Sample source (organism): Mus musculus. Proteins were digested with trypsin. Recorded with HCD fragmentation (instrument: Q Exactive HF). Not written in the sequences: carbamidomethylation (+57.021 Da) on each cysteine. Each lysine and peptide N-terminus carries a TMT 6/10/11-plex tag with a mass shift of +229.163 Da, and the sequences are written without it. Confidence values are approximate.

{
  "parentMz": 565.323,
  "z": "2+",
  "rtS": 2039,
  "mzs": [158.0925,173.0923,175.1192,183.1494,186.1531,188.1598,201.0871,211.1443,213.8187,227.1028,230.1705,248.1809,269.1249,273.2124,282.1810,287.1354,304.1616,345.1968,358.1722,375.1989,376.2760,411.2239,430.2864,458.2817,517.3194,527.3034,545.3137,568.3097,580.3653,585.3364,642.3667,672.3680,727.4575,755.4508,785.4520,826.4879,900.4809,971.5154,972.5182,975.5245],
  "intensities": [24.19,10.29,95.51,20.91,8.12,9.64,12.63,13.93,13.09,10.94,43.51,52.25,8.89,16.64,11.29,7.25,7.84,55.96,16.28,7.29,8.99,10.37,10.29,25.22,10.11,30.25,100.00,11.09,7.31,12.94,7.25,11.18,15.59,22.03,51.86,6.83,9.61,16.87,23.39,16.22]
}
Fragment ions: 158.0925 is y1-NH3; 173.0923 is int. AE-CO; 175.1192 is y1; 183.1494 is int. PI-CO; 201.0871 is int. AE; 211.1443 is int. PI; 230.1705 is tag ion; 282.1810 is int. PIA; 287.1354 is y2-NH3; 304.1616 is y2; 345.1968 is b1; 358.1722 is y3-NH3; 375.1989 is y3; 411.2239 is int. PIAE; 430.2864 is a2; 458.2817 is b2; 517.3194 is a3; 527.3034 is b3-H2O; 545.3137 is b3; 568.3097 is y5-NH3; 585.3364 is y5; 642.3667 is b4; 672.3680 is y6; 727.4575 is a5; 755.4508 is b5; 785.4520 is y7; 826.4879 is b6
Top hit: DLSPIAER
Estimated confidence: 0.99
Modifications: only the fixed ones | Chemical formula: C46[13C]4H85N12[15N]O16 | Theoretical neutral mass: 1128.6342 Da | Explained intensity: 76% | Bond coverage: 7 of 7 | Protein match: Voltage-gated potassium channel subunit beta-1 (Kcnab1, P63143) | Position in protein: 325-332 | Protein's organism: Mus musculus | Measured neutral mass: 1128.631 Da | Residues whose order the peaks leave open: none